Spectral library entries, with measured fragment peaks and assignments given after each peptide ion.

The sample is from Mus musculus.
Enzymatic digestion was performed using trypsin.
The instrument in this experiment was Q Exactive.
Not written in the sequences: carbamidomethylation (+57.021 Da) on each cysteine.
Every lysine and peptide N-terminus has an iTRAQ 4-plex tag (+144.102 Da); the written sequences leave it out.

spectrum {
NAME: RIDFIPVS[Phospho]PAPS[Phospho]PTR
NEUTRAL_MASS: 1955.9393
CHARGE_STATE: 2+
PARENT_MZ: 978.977
mz	rel. int.	annotation
101.071	2
102.055	4
110.060	2
110.072	13
112.087	7	imm R-NH3
120.081	7	imm F
127.087	3
136.076	6
145.109	6	intact tag
145.114	2
155.082	6
157.109	1	y1-H2O
158.093	3	y1-NH3
167.081	9
169.097	2
175.119	22	y1
186.124	2
195.077	6
198.107	13
200.111	5
201.114	7
213.087	2
214.119	2
226.985	2
228.182	2
239.162	8
242.113	2
270.109	6
276.167	2	y2
278.114	2
284.183	2
291.215	12
295.140	2
296.125	8
301.211	3	b1
311.183	2
313.150	2
319.140	2
355.210	4	y3-H2O
367.125	2
373.220	28	y3
384.152	2
390.283	7
410.204	2
431.320	3
435.199	2
438.200	2
442.241	2	y4-H3PO4
453.210	6
457.338	8
460.256	2
470.236	4
479.263	2
511.317	2	b3-H2O
512.296	17	b3-NH3
513.726	2
522.267	6
528.321	2
529.322	52	b3
539.294	41	y5-H3PO4
557.302	2
600.317	2
637.272	2	y5
648.395	2	a4
659.365	15	b4-NH3
676.390	21	b4
677.774	2
690.357	2
707.385	34	y7-H3PO4
725.395	6
744.455	2
761.478	11	a5
771.461	5	b5-H2O
772.449	11	b5-NH3
776.405	2
789.476	16	b5
858.989	2
867.006	4
871.994	9
872.495	11
872.985	2
880.497	3
881.000	100
890.005	42
899.008	2
955.491	2
957.598	5	a7
972.527	26
985.598	2	b7
990.536	12
1054.618	19	b8-H3PO4
1085.606	2
1151.665	2	b9-H3PO4
1194.713	11
1222.706	9	b10-H3PO4
1232.681	17
1250.694	8
1388.774	6
1460.784	5
1604.899	2
}
Match confidence: 99%

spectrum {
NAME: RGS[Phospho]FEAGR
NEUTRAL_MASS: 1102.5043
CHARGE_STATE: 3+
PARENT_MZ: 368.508
mz	rel. int.	annotation
100.051	7
101.060	4
101.088	3
102.055	41	imm E
110.072	4
112.087	20	imm R-NH3
113.071	6
120.081	63	imm F
129.102	3
130.050	4
130.098	3
137.111	15
144.081	5
147.077	3
151.108	19	b1++
152.093	4	y3++
155.081	10
157.108	3	y1-H2O
158.092	42	y1-NH3
165.120	2
165.622	57
172.076	33
172.108	8
173.092	8
175.119	50	y1
179.620	19	b2++
183.077	7
184.606	3
188.625	8
189.102	13
197.103	5
198.088	4
200.111	3
200.133	6
207.608	3	y4-H2O++
209.138	10
213.629	3
214.130	75	b3-H3PO4++
215.114	24	y2-NH3
217.097	2
223.135	6
232.140	45	y2
244.142	6
249.122	8	int(FE-CO)
252.656	6
259.188	4
264.662	3
265.153	13
268.141	6
272.666	2
273.166	4
273.667	82
277.118	4	int(FE)
282.673	23
284.183	6
286.151	12	y3-NH3
287.664	18	b4-H3PO4++
296.669	4
303.177	100	y3
313.162	3
316.210	3
329.846	16
335.516	3
335.850	57	prec-H3PO4+++
338.188	25
341.205	4	b2-NH3
341.853	41
343.181	3
347.193	6
352.186	25	b5-H3PO4++
354.178	3
358.231	12	b2
361.191	9
364.702	7
373.705	3
387.704	9	b6-H3PO4++
396.711	4
397.183	2
401.174	3	b5++
410.227	23
414.209	47	y4-H2O
425.221	3
427.253	12	b3-H3PO4
428.236	5
431.218	4
432.220	44	y4
442.204	8
529.300	11
543.268	2
546.327	12
557.296	15
564.338	3
574.322	9	b4-H3PO4
579.288	11	y5
592.330	3
648.311	5	y6-H3PO4
675.369	3
686.336	2
703.365	7	b5-H3PO4
705.333	3	y7-H3PO4
}
Match confidence: 99%

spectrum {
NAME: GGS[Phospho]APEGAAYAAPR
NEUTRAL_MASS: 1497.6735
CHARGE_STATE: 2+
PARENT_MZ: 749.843
mz	rel. int.	annotation
101.088	3
110.071	7
112.087	4	imm R-NH3
129.102	2
136.076	19	imm Y
140.082	8
145.109	19	intact tag
145.114	4
158.093	4	y1-NH3
169.097	3	int(AP)
174.135	12	a1
175.119	24	y1
184.830	2
185.104	2
198.087	3
199.108	3	int(PE-CO)
202.129	14	b1
212.139	3
227.102	4	int(PE)
231.156	8	a2
239.162	7
255.145	45	y2-NH3
259.152	20	b2
272.172	30	y2
274.162	2
276.178	15
284.124	10	int(PEG)
291.215	10
326.181	8	y3-NH3
327.167	4
328.173	77	b3-H3PO4
341.670	3
343.209	10	y3
346.184	7
348.236	8
355.162	4	int(APEG)
371.216	42
372.275	3
377.185	11	int(AAYA)
398.205	2
399.211	100	b4-H3PO4
400.269	2
412.704	4
414.246	10	y4
417.221	11
426.198	9	int(PEGAA)
561.268	3
577.309	12	y5
589.263	4	int(PEGAAY)
597.307	3
625.307	9	b6-H3PO4
648.347	10	y6
660.293	4
682.326	7	b7-H3PO4
691.851	8
700.796	4
700.854	50	prec-H3PO4++
701.297	5
709.860	3
710.865	4
719.383	9	y7
725.366	2
731.337	4
753.365	17	b8-H3PO4
776.405	46	y8
824.404	14	b9-H3PO4
887.431	3	y9-H2O
905.446	13	y9
985.472	7	y10-NH3
987.467	8	b10-H3PO4
1002.500	87	y10
1058.500	8	b11-H3PO4
1073.535	13	y11
1142.555	10	y12-H3PO4
1157.565	3
1199.575	11	y13-H3PO4
1256.602	49
1267.580	3
1274.605	3
}
Match confidence: 99%

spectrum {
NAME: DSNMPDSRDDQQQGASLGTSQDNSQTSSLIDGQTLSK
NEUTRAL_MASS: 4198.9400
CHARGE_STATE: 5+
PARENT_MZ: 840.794
mz	rel. int.	annotation
101.068	3
101.071	34	imm Q
102.055	4
104.053	4	imm M
110.072	19
120.081	12
126.055	4
129.052	4
129.066	7	int(GA)
136.076	3
141.066	4	int(AS-H2O)
145.109	6	intact tag
145.114	5
146.093	4
147.076	4
159.077	6	int(AS)
163.119	4
169.061	4
169.097	7
169.134	4
171.077	11
173.129	14	int(SL-CO)
175.120	16
185.092	4	int(PD-CO)
186.087	15	int(QG)
187.145	12
198.087	7	int(SQ-H2O)
199.071	5
199.181	5
201.123	7	int(SL)
210.088	4
212.103	7
213.087	16	int(PD)
216.098	19	int(SQ)
226.082	4
228.097	4
229.119	5	int(ID)
239.162	27
240.099	6
244.094	4	int(DQ)
257.124	4	int(QQ)
258.109	5
260.135	6	b1
264.135	4
287.134	4	int(GQT)
291.214	50	y1
299.135	6
301.113	4	int(DGQ)
338.146	4
378.247	100	y2
384.194	3
388.271	5
428.141	4
459.174	4
461.212	35	b3
491.251	4
491.332	60	y3
534.819	4
564.257	14	a4
573.578	18
582.253	5
592.253	40	b4
592.379	50	y4
594.249	4
639.262	13	b10++
639.765	14	b10++ isotope
703.295	26	b11++
711.804	5
720.438	4	y5
753.324	12
759.446	11	y6-H2O
767.326	26	b12++
770.607	4
777.459	34	y6
804.330	22	b6
831.350	23	b13++
859.863	27	b14++
874.482	5	y7-H2O
881.384	11
886.870	5	b15-NH3++
887.713	5
892.486	37	y7
895.380	33	b15++
921.373	6
929.888	37	b16-H2O++
938.893	22	b16++
972.438	5
986.427	13	b17-H2O++
995.433	12	b17++
1005.570	14	y8
1023.946	7	b18++
1040.518	5
1065.963	5	b19-NH3++
1277.517	14	b10
}
Match confidence: 99%

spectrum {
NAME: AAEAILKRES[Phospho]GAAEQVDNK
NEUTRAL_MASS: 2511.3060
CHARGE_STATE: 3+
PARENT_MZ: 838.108
mz	rel. int.	annotation
102.055	7	imm E
110.072	20
112.087	6	imm R-NH3
129.052	5
129.103	4
136.076	7
145.109	48	intact tag
145.114	15
157.083	4
167.082	6
175.119	28
188.151	15	a1
216.146	20	b1
227.944	4
228.181	6
239.161	17
246.195	4
287.183	4	b2
291.216	42	y1
301.200	4
342.190	4
386.216	15
388.232	18	a3
388.268	6
405.259	79	y2
416.227	23	b3
487.264	33	b4
520.284	14	y3
571.369	7	b8++
587.759	4
600.346	19	b5
619.354	5	y4
635.891	7	b9++
665.021	5
670.398	6	b10-H3PO4++
670.901	11
692.341	4
698.910	6	b11-H3PO4++
766.909	15
779.413	15
799.780	22
805.112	17
805.450	40	prec-H3PO4+++
805.786	100	prec-H3PO4+++ isotope
811.451	12
820.476	5
834.471	7	b14-H3PO4++
843.476	12
876.466	5	y6
898.494	7	b15-H3PO4++
907.504	5
947.497	5	y7
965.039	5
1000.065	5	y16-H3PO4++
1000.558	19
1005.543	21	b17-H3PO4++
1054.551	6	b17++
1063.562	5
1065.081	6
1075.547	13	y9
1100.100	5	y18-H3PO4++
1135.627	28
1144.617	6
1150.111	7
1189.618	12
1191.621	14
1655.920	5
}
Match confidence: 99%

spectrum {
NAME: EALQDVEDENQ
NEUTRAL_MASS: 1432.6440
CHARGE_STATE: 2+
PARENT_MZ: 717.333
mz	rel. int.	annotation
101.071	11	imm Q
101.088	2
102.055	21	imm E
110.072	10
112.087	7
120.081	5
129.066	5	y1-H2O
130.050	31	y1-NH3
133.061	8
139.087	3
145.109	21	intact tag
145.114	8
147.077	38	y1
155.082	2
158.092	8
175.119	31
181.061	7
185.056	9
187.108	7
199.072	9
202.083	4
204.146	6
209.056	8
215.103	2
217.082	13
226.083	16
227.067	27
232.140	17
239.162	6
244.093	31	y2-NH3
245.077	21
246.156	9	a1
261.120	13	y2
274.152	19	b1
291.215	3
310.103	6
317.195	2	a2
333.188	4
338.099	6
341.194	2
342.177	3
345.189	32	b2
351.216	7
355.125	5
359.204	26
360.104	4
360.199	12
379.211	34
407.120	2
430.279	20	a3
453.126	3
458.273	39	b3
464.299	15
475.302	7
492.295	12
558.338	6	a4
561.315	6
569.300	3
579.327	3
586.333	30	b4
651.320	6
652.838	2
653.343	5
658.841	8
662.347	4
669.332	7
676.848	2
683.345	3	b5-H2O
684.335	7	b5-NH3
684.722	6
685.052	11
700.358	2
701.359	100	b5
705.368	5
723.379	5
738.352	5
756.363	2
763.394	6
768.939	3
772.429	3	a6
800.428	13	b6
813.387	8
825.387	14
843.397	15
861.407	7
870.458	6
929.465	4	b7
938.469	3
945.525	3
954.523	5
956.479	4
974.487	4
1044.494	7	b8
1073.540	3
1085.535	6
1103.545	2
1154.556	2
1160.566	10
1172.568	10
1190.576	11
}
Match confidence: 99%